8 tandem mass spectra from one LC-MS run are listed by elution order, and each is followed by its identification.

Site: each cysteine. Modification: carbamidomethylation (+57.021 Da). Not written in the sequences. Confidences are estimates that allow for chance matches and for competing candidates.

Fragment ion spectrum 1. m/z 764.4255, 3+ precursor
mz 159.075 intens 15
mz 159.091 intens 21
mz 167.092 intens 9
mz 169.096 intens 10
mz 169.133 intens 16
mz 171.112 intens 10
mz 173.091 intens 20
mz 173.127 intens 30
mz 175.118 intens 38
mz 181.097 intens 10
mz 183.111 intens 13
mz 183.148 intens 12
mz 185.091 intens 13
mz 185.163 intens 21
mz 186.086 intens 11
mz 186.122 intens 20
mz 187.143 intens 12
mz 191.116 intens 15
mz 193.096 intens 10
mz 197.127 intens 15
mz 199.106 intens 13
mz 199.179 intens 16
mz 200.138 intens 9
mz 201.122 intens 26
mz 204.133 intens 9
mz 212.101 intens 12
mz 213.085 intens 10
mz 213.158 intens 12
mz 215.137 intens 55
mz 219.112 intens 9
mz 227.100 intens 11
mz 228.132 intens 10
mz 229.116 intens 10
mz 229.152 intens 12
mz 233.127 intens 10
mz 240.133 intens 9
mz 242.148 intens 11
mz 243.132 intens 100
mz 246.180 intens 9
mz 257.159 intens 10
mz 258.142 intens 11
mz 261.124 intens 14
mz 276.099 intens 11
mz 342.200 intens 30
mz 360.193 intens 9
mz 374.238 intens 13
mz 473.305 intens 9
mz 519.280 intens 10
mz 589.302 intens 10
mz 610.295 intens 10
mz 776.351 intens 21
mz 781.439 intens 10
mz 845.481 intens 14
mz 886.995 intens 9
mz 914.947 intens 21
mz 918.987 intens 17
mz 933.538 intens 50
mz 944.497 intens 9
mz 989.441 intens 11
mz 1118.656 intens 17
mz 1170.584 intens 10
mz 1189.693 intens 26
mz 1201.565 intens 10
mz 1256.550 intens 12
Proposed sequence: LEVIM(ox)QTSAIAGKPYTVVGAVK (prob. 0.99)
Share of listed intensity explained: 39%
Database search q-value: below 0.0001
Measured neutral mass: 2290.255 Da
Residues the ladder does not order: L1-E2, T7-I10, G12-K13, P14-V17, G19-A20, V21-K22
Ion assignments: b2 = 243.13; a2 = 215.14; y9 = 933.54; b3 = 342.20; y12 = 1189.69; y11 = 1118.66; y18²⁺ = 918.99; y17²⁺ = 845.48; y4 = 374.24; y2-NH3 = 229.15; internal IAG = 242.15; internal AGK = 257.16; internal VGA = 228.13; y16²⁺ = 781.44; y2 = 246.18; internal VIM(ox) = 360.19; y18-CH4SO²⁺ = 887.00; y5 = 473.31

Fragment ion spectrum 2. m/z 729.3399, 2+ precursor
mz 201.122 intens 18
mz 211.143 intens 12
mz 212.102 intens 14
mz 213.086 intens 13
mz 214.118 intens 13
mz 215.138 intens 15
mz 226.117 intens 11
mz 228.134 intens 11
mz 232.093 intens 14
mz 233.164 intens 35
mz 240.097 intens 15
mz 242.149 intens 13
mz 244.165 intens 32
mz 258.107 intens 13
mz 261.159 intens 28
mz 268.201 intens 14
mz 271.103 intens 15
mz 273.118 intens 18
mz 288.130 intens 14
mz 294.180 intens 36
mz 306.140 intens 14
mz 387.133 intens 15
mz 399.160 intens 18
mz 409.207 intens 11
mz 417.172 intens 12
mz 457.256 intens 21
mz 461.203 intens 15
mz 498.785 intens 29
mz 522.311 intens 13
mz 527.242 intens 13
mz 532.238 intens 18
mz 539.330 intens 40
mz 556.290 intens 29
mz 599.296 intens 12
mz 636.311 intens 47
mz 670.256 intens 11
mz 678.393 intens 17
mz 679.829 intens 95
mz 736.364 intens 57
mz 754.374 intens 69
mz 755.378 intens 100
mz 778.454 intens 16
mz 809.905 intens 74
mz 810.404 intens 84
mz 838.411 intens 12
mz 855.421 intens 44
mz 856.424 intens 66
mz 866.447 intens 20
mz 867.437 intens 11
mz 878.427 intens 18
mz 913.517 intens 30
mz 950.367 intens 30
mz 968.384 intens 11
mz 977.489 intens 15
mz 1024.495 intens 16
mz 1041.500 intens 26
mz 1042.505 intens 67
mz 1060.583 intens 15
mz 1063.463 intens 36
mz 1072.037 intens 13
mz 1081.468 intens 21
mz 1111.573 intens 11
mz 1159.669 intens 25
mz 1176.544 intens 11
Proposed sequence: SGSGQWTPTFDFK (prob. 0.99)
Share of listed intensity explained: 18%
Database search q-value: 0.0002
Measured neutral mass: 1456.665 Da
Residues the ladder does not order: S1-S3, G4-Q5, P8-F10, F12-K13
Ion assignments: y6 = 754.37; y6-H2O = 736.36; y7 = 855.42; y2 = 294.18; y8 = 1041.50; b5-H2O = 399.16; b4-H2O = 271.10; b3 = 232.09; b5 = 417.17; y3 = 409.21

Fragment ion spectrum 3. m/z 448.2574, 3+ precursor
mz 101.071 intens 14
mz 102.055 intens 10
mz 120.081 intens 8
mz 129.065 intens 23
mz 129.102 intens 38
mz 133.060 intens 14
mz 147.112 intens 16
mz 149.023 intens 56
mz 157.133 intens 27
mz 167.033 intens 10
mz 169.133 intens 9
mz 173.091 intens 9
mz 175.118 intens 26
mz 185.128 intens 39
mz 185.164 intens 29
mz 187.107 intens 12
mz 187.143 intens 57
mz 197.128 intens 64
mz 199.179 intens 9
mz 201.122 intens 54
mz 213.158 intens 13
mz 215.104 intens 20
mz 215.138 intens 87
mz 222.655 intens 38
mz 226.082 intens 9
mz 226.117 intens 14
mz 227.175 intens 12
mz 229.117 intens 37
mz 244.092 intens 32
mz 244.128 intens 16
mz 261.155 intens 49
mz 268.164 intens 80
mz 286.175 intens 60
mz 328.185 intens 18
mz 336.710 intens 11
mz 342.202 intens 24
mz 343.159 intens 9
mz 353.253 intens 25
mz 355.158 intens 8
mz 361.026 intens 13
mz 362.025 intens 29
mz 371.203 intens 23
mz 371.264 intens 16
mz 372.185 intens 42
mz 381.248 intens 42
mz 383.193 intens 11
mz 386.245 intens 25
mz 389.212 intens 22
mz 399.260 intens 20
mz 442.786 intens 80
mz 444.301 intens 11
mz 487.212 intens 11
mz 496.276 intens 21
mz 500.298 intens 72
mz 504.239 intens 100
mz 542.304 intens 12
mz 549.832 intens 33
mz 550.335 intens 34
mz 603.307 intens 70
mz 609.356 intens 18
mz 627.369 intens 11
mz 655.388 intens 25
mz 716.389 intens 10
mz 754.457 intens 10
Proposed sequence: LATIIDIVDQNK (prob. 0.99)
Share of listed intensity explained: 42%
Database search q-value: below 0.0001
Measured neutral mass: 1341.750 Da
Residues the ladder does not order: L1-A2, I5-D6
Ion assignments: y4 = 504.24; b3-H2O = 268.16; y5 = 603.31; b3 = 286.18; y2 = 261.16; y3-NH3 = 372.19; b4-H2O = 381.25; b2 = 185.13; y1-H2O = 129.10; a2 = 157.13; internal IID = 342.20; y3-H2O = 371.20; y3 = 389.21; b4 = 399.26; b6-H2O = 609.36; internal DIV = 328.19; a4 = 371.26; y2-NH3 = 244.13; y1 = 147.11; imm(Q) = 101.07; y4-NH3 = 487.21; b6 = 627.37; y6 = 716.39; internal VDQ = 343.16

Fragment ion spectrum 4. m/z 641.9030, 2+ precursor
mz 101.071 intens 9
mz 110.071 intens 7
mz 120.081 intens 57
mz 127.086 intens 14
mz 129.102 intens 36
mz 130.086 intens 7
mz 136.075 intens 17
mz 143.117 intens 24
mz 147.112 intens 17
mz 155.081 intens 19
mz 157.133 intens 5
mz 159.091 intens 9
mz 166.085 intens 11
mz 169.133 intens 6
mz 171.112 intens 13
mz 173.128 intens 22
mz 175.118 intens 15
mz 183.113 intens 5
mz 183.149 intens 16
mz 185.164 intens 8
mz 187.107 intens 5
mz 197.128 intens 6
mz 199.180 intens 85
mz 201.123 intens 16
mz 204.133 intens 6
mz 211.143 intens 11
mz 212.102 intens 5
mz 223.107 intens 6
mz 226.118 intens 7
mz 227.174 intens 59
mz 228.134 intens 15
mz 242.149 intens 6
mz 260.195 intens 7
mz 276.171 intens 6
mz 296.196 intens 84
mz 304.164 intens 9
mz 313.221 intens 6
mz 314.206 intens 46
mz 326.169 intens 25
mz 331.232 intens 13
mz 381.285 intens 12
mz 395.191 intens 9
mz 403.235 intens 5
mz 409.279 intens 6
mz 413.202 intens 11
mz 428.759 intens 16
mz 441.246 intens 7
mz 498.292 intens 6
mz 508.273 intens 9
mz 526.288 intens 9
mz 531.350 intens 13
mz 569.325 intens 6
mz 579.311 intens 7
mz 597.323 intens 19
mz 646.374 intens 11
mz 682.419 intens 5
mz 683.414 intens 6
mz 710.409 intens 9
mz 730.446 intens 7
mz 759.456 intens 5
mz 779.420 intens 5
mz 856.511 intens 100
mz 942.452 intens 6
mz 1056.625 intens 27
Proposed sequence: LLSIPLDSLALK (prob. 0.99)
Share of listed intensity explained: 64%
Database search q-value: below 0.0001
Measured neutral mass: 1281.791 Da
Residues the ladder does not order: S8-L9
Ion assignments: y8 = 856.51; a2 = 199.18; b3-H2O = 296.20; b2 = 227.17; b3 = 314.21; y1-H2O = 129.10; y10 = 1056.63; internal PLD = 326.17; internal LS-CO = 173.13; internal PLDSLA = 597.32; y1 = 147.11; y8²⁺ = 428.76; internal LS = 201.12; internal IP-CO = 183.15; y3 = 331.23; y5 = 531.35; internal PLDS = 413.20; internal IP = 211.14; y6 = 646.37; internal PLDSL = 526.29; y2 = 260.20; y1-NH3 = 130.09; y3-H2O = 313.22; b4-H2O = 409.28; y7 = 759.46; internal LS-H2O = 183.11

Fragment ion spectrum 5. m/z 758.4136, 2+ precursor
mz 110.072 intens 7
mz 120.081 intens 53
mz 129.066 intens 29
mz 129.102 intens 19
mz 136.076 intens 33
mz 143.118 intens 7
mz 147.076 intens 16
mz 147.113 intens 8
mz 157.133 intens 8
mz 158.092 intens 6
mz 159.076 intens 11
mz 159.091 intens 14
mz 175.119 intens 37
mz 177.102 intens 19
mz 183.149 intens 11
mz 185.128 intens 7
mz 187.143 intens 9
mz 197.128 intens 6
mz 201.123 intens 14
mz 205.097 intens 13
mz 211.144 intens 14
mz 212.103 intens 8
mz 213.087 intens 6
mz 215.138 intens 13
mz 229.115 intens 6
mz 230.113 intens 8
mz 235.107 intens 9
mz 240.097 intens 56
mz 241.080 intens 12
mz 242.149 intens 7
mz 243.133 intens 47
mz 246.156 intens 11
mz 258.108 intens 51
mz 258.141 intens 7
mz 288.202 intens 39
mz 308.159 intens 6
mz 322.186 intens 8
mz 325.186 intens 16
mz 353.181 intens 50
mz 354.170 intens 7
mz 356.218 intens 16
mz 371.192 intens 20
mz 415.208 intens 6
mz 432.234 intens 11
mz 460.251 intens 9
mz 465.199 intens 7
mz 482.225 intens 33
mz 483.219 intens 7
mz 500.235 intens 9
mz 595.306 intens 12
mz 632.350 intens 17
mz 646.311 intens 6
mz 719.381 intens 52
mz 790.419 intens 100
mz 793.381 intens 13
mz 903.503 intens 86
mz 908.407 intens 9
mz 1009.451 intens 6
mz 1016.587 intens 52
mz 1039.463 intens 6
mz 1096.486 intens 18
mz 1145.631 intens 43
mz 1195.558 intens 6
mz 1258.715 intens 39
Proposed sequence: EQLELLASSLWAR (prob. 0.99)
Share of listed intensity explained: 66%
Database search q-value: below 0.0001
Measured neutral mass: 1514.813 Da
Residues the ladder does not order: E1-Q2, S9-L10
Ion assignments: y7 = 790.42; y8 = 903.50; b2-H2O = 240.10; y6 = 719.38; y9 = 1016.59; b2 = 258.11; b3-H2O = 353.18; internal LE = 243.13; y10 = 1145.63; y11 = 1258.72; y1 = 175.12; b4-H2O = 482.23; b3 = 371.19; y5 = 632.35; internal LEL = 356.22; imm(W) = 159.09; internal SL = 201.12; internal LE-CO = 215.14; b5-H2O = 595.31; b2-NH3 = 241.08; internal AS = 159.08; y3 = 432.23; y2 = 246.16; b4 = 500.24; internal LA-CO = 157.13; a2 = 230.11; internal LA = 185.13; internal QL = 242.15; y3-NH3 = 415.21; y1-NH3 = 158.09

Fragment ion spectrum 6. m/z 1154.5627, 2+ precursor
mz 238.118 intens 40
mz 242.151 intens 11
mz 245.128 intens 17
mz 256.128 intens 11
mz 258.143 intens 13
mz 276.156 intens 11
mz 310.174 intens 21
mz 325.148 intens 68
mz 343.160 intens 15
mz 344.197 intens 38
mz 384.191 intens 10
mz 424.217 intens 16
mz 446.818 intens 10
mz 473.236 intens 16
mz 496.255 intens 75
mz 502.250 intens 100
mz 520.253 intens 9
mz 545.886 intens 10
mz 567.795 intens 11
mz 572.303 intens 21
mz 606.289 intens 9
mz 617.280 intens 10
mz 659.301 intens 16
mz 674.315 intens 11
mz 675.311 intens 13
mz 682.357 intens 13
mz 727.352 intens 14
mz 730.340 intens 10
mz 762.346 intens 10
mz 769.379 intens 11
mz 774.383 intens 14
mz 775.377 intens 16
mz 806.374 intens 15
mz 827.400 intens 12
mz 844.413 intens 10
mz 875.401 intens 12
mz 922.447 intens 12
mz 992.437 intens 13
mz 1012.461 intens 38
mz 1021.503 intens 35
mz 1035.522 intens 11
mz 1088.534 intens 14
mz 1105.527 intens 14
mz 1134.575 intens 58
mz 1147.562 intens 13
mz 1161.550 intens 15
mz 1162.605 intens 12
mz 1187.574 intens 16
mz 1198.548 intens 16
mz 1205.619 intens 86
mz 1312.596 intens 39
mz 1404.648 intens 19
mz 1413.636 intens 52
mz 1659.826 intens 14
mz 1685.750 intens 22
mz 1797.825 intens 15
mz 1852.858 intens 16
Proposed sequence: VPFLDADFLEVAM(ox)NLDPEEK (prob. 0.90)
Share of listed intensity explained: 19%
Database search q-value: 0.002
Measured neutral mass: 2307.111 Da
Residues the ladder does not order: V1-F3, L4-D5, A6-E10, V11-M13, N14-L15, P17-E18, E19-K20
Ion assignments: y4 = 502.25; b3 = 344.20; b5 = 572.30; y10 = 1161.55; y2-H2O = 258.14; b10 = 1147.56; y2 = 276.16; y5 = 617.28; y7 = 844.41

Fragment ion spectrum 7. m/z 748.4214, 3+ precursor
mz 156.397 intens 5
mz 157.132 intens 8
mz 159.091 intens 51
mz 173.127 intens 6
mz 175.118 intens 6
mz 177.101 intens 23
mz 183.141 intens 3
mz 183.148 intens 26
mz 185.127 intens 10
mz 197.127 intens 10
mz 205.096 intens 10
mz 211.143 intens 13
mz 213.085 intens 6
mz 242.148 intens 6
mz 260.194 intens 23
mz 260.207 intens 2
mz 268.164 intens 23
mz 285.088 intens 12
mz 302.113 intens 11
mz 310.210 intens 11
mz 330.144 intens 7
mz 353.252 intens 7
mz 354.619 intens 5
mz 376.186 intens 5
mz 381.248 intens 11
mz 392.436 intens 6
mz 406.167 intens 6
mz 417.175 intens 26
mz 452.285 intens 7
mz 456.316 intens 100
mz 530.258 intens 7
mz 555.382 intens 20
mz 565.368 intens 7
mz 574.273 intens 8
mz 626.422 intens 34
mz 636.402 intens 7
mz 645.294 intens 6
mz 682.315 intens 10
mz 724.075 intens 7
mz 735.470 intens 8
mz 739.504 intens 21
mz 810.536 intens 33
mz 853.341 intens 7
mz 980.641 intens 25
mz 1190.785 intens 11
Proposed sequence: GFWDPSYSIPLGIALAVPVLK (prob. 0.99)
Share of listed intensity explained: 77%
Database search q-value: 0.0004
Measured neutral mass: 2242.242 Da
Residues the ladder does not order: G1-F2, W3-Y7, S8-I9, P10-L11, G12-I13, P18-V19, L20-K21
Ion assignments: y4 = 456.32; imm(W) = 159.09; y6 = 626.42; y8 = 810.54; internal IP-CO = 183.15; y10 = 980.64; y2 = 260.19; internal PLG = 268.16; a2 = 177.10; y7 = 739.50; y5 = 555.38; internal IP = 211.14; y12 = 1190.79; internal WD = 302.11; internal IPLG = 381.25; internal PVL = 310.21; internal IA = 185.13; internal VP = 197.13; b2 = 205.10; internal IA-CO = 157.13; internal PLGIAL = 565.37; internal PLGIA = 452.29; b7 = 853.34; internal DP = 213.09; internal GIA = 242.15

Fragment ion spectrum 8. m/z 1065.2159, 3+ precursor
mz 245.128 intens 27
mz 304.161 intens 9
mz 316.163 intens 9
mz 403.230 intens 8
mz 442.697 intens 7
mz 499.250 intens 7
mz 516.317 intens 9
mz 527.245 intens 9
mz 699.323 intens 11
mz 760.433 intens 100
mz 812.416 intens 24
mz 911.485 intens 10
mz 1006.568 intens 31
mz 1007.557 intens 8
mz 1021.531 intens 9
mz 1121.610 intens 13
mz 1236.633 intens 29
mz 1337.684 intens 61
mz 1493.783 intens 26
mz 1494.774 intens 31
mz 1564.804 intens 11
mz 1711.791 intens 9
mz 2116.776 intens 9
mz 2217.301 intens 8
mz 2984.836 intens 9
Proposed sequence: TASQSELLVVLDEPFAGVTDDFVPFIVER (prob. 0.90)
Share of listed intensity explained: 76%
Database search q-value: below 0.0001
Measured neutral mass: 3192.626 Da
Residues the ladder does not order: T1-F15, G17-V18, F22-V23, P24-F25, E28-R29
Ion assignments: y6 = 760.43; y11 = 1337.68; y8 = 1006.57; y10 = 1236.63; internal PF = 245.13; y13 = 1493.78; b8-H2O = 812.42; y9 = 1121.61; y14 = 1564.80; b7-H2O = 699.32; b9-H2O = 911.49; y4 = 516.32; y2 = 304.16; y3 = 403.23

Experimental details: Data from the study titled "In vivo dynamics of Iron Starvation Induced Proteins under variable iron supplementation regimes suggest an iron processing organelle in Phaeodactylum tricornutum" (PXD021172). Sample source (organism): Phaeodactylum tricornutum. Digested with trypsin. Source instrument: Q Exactive Plus.